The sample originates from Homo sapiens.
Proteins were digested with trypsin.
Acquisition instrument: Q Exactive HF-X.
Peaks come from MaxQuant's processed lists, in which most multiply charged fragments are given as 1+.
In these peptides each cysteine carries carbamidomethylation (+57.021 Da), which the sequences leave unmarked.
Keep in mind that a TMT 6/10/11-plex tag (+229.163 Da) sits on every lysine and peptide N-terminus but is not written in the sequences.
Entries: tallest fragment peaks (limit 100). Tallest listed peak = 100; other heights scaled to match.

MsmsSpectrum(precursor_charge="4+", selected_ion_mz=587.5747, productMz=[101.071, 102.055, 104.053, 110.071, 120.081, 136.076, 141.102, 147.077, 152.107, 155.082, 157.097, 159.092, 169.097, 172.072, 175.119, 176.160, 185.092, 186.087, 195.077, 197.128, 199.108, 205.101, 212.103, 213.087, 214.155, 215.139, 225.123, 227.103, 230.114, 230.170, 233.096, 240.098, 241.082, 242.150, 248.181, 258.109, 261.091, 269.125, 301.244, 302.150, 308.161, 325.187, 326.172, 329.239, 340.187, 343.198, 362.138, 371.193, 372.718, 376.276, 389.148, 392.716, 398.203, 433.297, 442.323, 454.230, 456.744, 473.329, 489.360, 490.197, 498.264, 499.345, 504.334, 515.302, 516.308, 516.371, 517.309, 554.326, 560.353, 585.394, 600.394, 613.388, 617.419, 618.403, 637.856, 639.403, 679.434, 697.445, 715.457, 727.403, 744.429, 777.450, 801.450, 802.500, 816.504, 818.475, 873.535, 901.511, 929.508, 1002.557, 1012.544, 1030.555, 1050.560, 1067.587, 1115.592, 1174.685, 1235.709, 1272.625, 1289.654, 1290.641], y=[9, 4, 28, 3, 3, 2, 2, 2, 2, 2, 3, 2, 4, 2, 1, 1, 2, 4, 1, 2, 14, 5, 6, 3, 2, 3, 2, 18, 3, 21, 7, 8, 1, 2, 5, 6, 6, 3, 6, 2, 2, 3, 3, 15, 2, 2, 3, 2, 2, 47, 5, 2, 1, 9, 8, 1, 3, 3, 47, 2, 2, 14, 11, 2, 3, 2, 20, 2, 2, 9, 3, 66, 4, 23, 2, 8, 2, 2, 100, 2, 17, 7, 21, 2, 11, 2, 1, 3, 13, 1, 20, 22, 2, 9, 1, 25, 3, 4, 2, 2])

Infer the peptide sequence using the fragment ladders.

In neutral form, the 4+ precursor at m/z 587.5747 has a mass of 2346.270 Da.

y-ion ladder, read starting at the C-terminus, from H2O plus a proton (19.018):
y1 376.276: +357.258 = K(+229.16)
y2 489.360: +113.084 = L/I
y3 618.403: +129.043 = E
y4 715.457: +97.054 = P
y5 816.504: +101.047 = T
Between the last y ion and the whole peptide (MH+): 1530.77 = a gap that this step does not resolve

b ions in order from the N-terminus, measured from a proton (1.007):
b1 329.239: +328.232 = V with the terminal +229.16
b2 442.323: +113.084 = L/I
b3 499.345: +57.022 = G
b4 613.388: +114.043 = N
b5 744.429: +131.041 = M
b6 801.450: +57.021 = G
b7 929.508: +128.058 = Q
b8 1030.555: +101.047 = T
b10 1290.641: +260.086 = a gap that may be E + M (this step gives no order)

Between the cleavages of b 1290.641 and y 816.504, by the precursor mass: 241.14 = a gap that may be L/I + Q (this step gives no order)

These steps get as far as VLGNMGQT<260.086><241.14>TPELK, leaving the gaps open. Each L may be isoleucine.

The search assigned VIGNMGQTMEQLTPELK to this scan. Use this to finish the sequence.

The gap of 260.086 is ME, calculated 260.083.
The gap of 241.14 is QL, calculated 241.143.
Peptide mass: 2346.269 Da (calculated).

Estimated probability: 0.99
Assigned peaks: 376.276 (y1), 489.360 (y2), 618.403 (y3), 715.457 (y4), 816.504 (y5), 329.239 (b1), 442.323 (b2), 499.345 (b3), 613.388 (b4), 744.429 (b5), 801.450 (b6), 929.508 (b7), 1030.555 (b8), 1290.641 (b10), 600.394 (y3-H2O), 697.445 (y4-H2O), 727.403 (b5-NH3), 1012.544 (b8-H2O), 1272.625 (b10-H2O), 301.244 (a1), 585.394 (a4), 901.511 (a7), 1002.557 (a8), 172.072 (GN internal), 186.087 (GQ internal), 197.128 (LT-H2O internal), 199.108 (TP internal), 205.101 (TM-CO internal), 212.103 (QT-H2O internal), 214.155 (QL-CO internal), 215.139 (LT internal), 227.103 (PE internal), 230.114 (QT internal), 233.096 (TM internal), 240.098 (EQ-H2O internal), 242.150 (QL internal), 258.109 (EQ internal), 261.091 (ME internal), 325.187 (QLT-H2O internal), 340.187 (PEL internal), 343.198 (QLT internal), 362.138 (TME internal), 371.193 (EQL internal), 389.148 (MEQ internal), 490.197 (QTME internal), 101.071 (imm(Q)), 102.055 (imm(E)), 104.053 (imm(M)), 230.170 (intact tag)